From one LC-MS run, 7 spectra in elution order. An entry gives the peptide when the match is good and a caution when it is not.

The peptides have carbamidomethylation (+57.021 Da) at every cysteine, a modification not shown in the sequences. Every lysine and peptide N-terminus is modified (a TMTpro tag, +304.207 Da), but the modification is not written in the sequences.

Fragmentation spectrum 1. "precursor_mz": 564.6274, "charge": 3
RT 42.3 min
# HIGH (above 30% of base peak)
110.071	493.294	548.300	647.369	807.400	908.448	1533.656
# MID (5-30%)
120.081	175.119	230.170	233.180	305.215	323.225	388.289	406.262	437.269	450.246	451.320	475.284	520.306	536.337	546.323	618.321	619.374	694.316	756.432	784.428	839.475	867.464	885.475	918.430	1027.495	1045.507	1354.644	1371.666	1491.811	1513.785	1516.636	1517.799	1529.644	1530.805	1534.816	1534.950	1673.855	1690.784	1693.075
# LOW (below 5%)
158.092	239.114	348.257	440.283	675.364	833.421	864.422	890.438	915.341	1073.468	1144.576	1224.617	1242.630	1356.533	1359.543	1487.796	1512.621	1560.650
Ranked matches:
* N[Deamidated]QVHTLEDFQR	85%
* NQ[Deamidated]VHTLEDFQR	15%
Localization is not certain.
Error: +0.3 ppm; Backbone bonds with an ion: 7 of 10; Source protein: 3-hydroxyacyl-CoA dehydrogenase type-2 (Hsd17b10, O70351); Species: Rattus norvegicus
Annotated peaks, taking the likeliest candidate: 110.071: immonium H, 120.081: immonium F, 158.092: y1-NH3, 175.119: y1, 239.114: internal HT, 305.215: cleaved tag, 450.246: y3, 520.306: a2, 548.300: b2, 619.374: a3, 647.369: b3, 694.316: y5, 756.432: a4, 784.428: b4, 807.400: y6, 867.464: b5-H2O, 885.475: b5, 890.438: y7-H2O, 908.448: y7, 1027.495: y8-H2O, 1045.507: y8, 1144.576: y9, 1224.617: b8-H2O, 1242.630: b8

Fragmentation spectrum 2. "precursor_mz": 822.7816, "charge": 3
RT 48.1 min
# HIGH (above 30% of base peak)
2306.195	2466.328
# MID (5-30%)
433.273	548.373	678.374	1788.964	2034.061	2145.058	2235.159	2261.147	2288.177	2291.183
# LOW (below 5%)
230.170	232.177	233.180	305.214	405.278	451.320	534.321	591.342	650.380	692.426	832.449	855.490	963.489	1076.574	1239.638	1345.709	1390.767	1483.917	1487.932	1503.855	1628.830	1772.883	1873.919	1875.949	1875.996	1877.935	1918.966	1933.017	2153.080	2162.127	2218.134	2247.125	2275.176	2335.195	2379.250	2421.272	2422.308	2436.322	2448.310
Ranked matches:
* QTGSPGMIYSTR[Dimethyl]YGSPK	85%
Error: -0.2 ppm; Backbone bonds with an ion: 12 of 16; Source protein: Voltage-gated potassium channel subunit beta-2 (Kcnab2, P62483); Species: Rattus norvegicus
Annotated peaks: 305.214: cleaved tag, 405.278: a1, 433.273: b1, 451.320: y1, 534.321: b2, 548.373: y2, 591.342: b3, 650.380: a4, 678.374: b4, 692.426: y4, 832.449: b6, 855.490: y5, 963.489: b7, 1076.574: b8, 1239.638: b9, 1390.767: y9, 1503.855: y10, 1788.964: y13, 1875.996: y14, 1918.966: b15, 1933.017: y15, 2034.061: y16, 2466.328: parent

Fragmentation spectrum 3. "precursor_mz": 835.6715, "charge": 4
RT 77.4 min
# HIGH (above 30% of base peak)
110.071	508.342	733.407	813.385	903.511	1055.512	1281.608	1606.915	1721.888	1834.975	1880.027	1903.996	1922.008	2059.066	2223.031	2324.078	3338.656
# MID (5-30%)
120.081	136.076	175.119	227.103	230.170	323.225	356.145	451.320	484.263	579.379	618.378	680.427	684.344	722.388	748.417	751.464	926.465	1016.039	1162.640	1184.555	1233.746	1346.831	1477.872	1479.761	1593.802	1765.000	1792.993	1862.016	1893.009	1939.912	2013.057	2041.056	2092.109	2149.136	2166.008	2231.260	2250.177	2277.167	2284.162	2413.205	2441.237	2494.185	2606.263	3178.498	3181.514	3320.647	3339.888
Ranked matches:
* EALDLGITGPEGIEISHPEELEAEATHR, carrying a sodium ion in place of a proton (+21.982 Da) at an undetermined site	90%
Source protein: Dihydropyrimidinase-related protein 5 (Dpysl5, Q9JHU0); Species: Rattus norvegicus
Annotated peaks: 110.071: immonium H, 175.119: y1, 227.103: internal PE, 356.145: internal PEE, 484.263: y4, 618.378: b3, 684.344: y6, 733.407: b4, 813.385: y7, 903.511: b6, 926.465: y8, 1055.512: y9, 1184.555: y10, 1281.608: y11, 1479.761: b12, 1721.888: b14, 1834.975: b15, 1903.996: b16-H2O, 1922.008: b16, 2041.056: b17-H2O, 2059.066: b17, 2166.008: y19, 2223.031: y20, 2324.078: y21, 2494.185: y23

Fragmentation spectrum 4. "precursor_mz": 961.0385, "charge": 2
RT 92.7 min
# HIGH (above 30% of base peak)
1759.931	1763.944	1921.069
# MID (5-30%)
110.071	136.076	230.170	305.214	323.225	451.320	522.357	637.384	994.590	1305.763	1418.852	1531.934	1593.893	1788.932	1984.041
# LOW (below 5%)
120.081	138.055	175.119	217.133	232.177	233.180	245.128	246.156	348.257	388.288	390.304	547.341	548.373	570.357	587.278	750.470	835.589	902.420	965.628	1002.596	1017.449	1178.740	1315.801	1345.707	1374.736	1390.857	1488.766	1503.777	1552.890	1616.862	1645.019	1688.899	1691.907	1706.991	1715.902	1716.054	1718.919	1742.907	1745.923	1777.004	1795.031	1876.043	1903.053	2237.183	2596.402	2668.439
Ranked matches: not identified

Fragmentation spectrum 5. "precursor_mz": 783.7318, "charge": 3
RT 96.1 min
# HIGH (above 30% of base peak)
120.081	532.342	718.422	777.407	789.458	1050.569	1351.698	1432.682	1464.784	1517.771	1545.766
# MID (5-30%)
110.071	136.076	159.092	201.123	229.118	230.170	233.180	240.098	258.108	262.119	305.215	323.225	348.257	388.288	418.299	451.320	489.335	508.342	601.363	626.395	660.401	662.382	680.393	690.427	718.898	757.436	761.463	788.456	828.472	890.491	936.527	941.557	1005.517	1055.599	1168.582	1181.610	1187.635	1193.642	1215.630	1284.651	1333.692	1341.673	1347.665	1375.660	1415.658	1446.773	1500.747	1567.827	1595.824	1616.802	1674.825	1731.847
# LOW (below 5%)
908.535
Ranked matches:
* LNWAFNMYDLD[Dehydrated]GDGK	45%
* LNWAFNMYDLDGD[Dehydrated]GK	40%
Localization is not certain.
Source protein: Visinin-like protein 1 (Vsnl1, P62762); Species: Rattus norvegicus
Annotated peaks, taking the likeliest candidate: 120.081: immonium F, 136.076: immonium Y, 159.092: immonium W, 201.123: internal DL-CO, 229.118: internal DL, 262.119: internal FN, 305.215: cleaved tag, 418.299: b1, 451.320: y1, 508.342: y2, 532.342: b2, 662.382: y4-H2O, 680.393: y4, 690.427: a3, 718.422: b3, 761.463: a4, 777.407: y5, 789.458: b4, 890.491: y6, 908.535: a5, 936.527: b5, 1005.517: y7, 1050.569: b6, 1168.582: y8, 1181.610: b7

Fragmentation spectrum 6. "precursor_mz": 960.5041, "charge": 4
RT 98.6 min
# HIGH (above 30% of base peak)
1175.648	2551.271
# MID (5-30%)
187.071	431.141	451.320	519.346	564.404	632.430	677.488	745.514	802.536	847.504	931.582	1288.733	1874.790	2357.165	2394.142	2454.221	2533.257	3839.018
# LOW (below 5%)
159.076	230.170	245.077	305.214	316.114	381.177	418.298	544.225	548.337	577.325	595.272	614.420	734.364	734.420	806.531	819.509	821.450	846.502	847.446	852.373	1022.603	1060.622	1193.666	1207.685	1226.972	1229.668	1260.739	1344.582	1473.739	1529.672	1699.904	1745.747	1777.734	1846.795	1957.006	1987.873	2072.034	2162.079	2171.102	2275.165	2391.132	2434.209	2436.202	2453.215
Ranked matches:
* LTIIGEEDLPPGEVDQELIEDGQSEEILK with a sodium ion in place of a proton (+21.982 Da); the site is not settled	90%
Source protein: 3'(2'),5'-bisphosphate nucleotidase 1 (Bpnt1, Q9Z1N4); Species: Rattus norvegicus
Annotated peaks: 159.076: internal GE-CO, 187.071: internal GE, 245.077: internal ED, 305.214: cleaved tag, 316.114: internal GEE, 381.177: internal PPGE, 418.298: b1, 431.141: internal GEED, 451.320: y1, 519.346: b2, 564.404: y2, 595.272: internal PPGEVD, 614.420: b3-H2O, 632.430: b3, 677.488: y3, 745.514: b4, 802.536: b5, 806.531: y4, 931.582: b6, 1022.603: y6, 1060.622: b7, 1175.648: b8, 1207.685: y8, 1260.739: a9, 1288.733: b9, 1473.739: y10, 1699.904: y12, 1957.006: y14, 2072.034: y15, 2171.102: y16, 2357.165: y18, 2436.202: y19-H2O, 2454.221: y19, 2533.257: y20-H2O, 2551.271: y20, 3839.018: parent

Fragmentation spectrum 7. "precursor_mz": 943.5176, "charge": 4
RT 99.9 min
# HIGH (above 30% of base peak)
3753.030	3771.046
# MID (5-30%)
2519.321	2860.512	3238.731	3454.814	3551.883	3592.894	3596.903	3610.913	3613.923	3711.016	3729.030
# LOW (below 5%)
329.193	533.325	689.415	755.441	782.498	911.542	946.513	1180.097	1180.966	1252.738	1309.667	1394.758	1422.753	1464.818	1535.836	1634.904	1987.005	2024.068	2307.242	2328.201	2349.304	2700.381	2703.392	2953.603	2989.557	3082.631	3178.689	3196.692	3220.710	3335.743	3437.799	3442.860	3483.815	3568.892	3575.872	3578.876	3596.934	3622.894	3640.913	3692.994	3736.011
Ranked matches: no reliable match

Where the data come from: Sample: Rattus norvegicus. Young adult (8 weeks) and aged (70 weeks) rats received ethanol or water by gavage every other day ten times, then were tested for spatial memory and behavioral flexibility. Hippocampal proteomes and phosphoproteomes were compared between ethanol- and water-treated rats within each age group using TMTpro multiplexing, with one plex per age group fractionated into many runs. Experimental condition: material: hippocampus; time: aged (70 weeks old at start); tmt mix: ethanol gavage and water gavage rats; fraction: 12. The proteins underwent trypsin digestion. Acquired on Q Exactive HF.